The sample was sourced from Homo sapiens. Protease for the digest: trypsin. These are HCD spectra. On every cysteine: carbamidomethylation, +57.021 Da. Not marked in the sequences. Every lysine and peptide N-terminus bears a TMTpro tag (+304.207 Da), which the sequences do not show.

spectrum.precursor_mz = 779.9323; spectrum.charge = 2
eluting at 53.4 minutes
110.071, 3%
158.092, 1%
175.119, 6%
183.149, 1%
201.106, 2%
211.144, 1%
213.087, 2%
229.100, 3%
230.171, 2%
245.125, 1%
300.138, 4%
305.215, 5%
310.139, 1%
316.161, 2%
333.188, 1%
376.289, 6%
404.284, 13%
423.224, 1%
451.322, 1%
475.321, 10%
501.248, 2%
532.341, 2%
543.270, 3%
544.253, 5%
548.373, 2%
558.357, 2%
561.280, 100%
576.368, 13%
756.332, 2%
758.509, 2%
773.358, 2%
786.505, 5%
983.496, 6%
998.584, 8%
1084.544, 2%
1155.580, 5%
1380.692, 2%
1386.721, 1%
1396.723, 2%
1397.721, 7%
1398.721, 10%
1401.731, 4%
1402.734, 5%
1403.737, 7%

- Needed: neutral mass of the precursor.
  Computed: 1557.850 Da. Method: (m/z − 1.00728) × 2.

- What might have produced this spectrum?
  1) VATPLPDPMASR, probability 99%

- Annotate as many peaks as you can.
  y1 (175.119), y3 (333.188), y5 (561.280), y7 (773.358), y9 (983.496), y10 (1084.544), y11 (1155.580), b1 (404.284), b2 (475.321), b3 (576.368), b5 (786.505), b7 (998.584), y1-17 (158.092), y2-17 (245.125), y3-17 (316.161), y5-18 (543.270), y5-17 (544.253), y7-17 (756.332), b3-18 (558.357), a1 (376.289), a3 (548.373), a5 (758.509), int. PL-28 (183.149), int. PM-28 (201.106), int. PL (211.144), int. PD (213.087), int. PM (229.100), int. PMA (300.138), int. PDP (310.139), int. PLPD (423.224), intact tag (305.215)

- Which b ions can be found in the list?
  b1, b2, b3, b5 and b7.

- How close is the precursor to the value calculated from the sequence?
  From the calculated m/z, 779.9328, an error of -0.6 ppm follows.